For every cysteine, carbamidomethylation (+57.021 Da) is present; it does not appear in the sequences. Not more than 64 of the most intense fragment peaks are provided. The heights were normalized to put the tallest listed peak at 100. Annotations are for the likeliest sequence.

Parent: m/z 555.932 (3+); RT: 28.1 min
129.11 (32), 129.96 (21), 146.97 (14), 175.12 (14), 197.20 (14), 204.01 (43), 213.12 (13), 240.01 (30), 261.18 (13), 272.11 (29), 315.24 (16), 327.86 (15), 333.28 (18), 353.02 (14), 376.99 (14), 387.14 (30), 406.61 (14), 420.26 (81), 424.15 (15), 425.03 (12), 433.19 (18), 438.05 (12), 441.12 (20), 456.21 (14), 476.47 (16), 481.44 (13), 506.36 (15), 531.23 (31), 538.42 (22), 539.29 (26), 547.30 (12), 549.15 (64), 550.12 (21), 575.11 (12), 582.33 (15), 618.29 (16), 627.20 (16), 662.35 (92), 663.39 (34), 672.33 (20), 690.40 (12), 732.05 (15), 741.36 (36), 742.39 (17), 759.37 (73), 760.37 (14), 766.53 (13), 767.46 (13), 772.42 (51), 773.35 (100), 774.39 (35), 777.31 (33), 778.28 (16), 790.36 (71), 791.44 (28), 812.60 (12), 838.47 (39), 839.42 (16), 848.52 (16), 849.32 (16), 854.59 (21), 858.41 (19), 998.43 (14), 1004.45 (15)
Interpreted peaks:
* 129.11 = y1-H2O
* 146.97 = y1
* 204.01 = y2
* 315.24 = y3-H2O
* 333.28 = y3
* 420.26 = y4
* 456.21 = b4-H2O
* 547.30 = a5
* 549.15 = y5
* 575.11 = b5
* 662.35 = y6
* 663.39 = y6 isotope
* 672.33 = b6-H2O
* 690.40 = b6
* 732.05 = b13++
* 777.31 = b7
* 778.28 = b7 isotope
* 790.36 = y7
* 791.44 = y7 isotope
* 858.41 = b8-H2O
* 1004.45 = b9
Top hit: EKDTTDSVQIESEGK
Estimated probability: 99%
Modifications: none
Calculated monoisotopic mass: 1664.7741 Da
Intensity explained: 40%
Cleavages seen: 10 of 14
Neutral mass: 1664.774 Da
Order taken from the database: E1-T5

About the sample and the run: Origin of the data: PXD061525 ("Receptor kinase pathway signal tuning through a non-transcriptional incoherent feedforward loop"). The sample was obtained from Arabidopsis thaliana. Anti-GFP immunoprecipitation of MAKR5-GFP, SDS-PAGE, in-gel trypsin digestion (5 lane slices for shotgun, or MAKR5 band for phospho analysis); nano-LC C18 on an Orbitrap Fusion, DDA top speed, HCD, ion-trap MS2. Sample conditions: treatment: CLE45 peptide; material: roots; dose: 20 nM; time: 3 h treatment; extract: anti-GFP immunoprecipitate, gel lane 15-250 kDa. The digestion used trypsin. Acquired on Orbitrap Fusion. Low-resolution MS/MS; allow 0.5 m/z on fragment masses.